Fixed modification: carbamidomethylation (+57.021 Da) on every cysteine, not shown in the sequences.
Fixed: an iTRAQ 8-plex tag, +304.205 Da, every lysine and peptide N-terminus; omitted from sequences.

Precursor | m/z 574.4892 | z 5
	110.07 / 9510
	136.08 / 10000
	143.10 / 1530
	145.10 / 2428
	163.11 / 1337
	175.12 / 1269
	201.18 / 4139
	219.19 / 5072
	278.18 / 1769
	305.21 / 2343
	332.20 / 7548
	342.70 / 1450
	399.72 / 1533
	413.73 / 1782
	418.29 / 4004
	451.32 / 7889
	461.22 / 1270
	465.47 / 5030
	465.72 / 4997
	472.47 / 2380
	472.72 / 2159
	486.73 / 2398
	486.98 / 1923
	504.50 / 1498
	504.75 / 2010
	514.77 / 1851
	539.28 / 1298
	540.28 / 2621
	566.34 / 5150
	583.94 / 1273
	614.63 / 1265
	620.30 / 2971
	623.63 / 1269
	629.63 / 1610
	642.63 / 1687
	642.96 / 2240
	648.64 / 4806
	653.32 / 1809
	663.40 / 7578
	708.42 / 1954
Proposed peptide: LHENTEYNHYGSHGVYPDK
How sure: 0.99
Formula: C114[13C]14H186N34[15N]2O39 | Mass error: +0.3 ppm | Matched intensity: 57% | Specificity: one end was not made by the enzyme | Residues the ladder does not order: T5-E6, Y7-N8, H9-S12
Identified fragments: 110.07 -> immonium H, 136.08 -> immonium Y, 278.18 -> b2^2, 305.21 -> tag ion, 332.20 -> y3^2, 342.70 -> b3^2, 399.72 -> b4^2, 413.73 -> y4^2, 418.29 -> b1, 451.32 -> y1, 514.77 -> b6^2, 566.34 -> y2, 583.94 -> b12^3, 629.63 -> b13^3, 648.64 -> b14^3, 653.32 -> b8^2, 663.40 -> y3

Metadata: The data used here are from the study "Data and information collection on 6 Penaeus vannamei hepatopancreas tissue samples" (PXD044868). Taxonomy: Penaeus vannamei. Sample details: material: hepatopancreas; treatment: white spot syndrome virus infection; time: 12 h post infection. Protease for the digest: trypsin. Spectra from Q Exactive HF.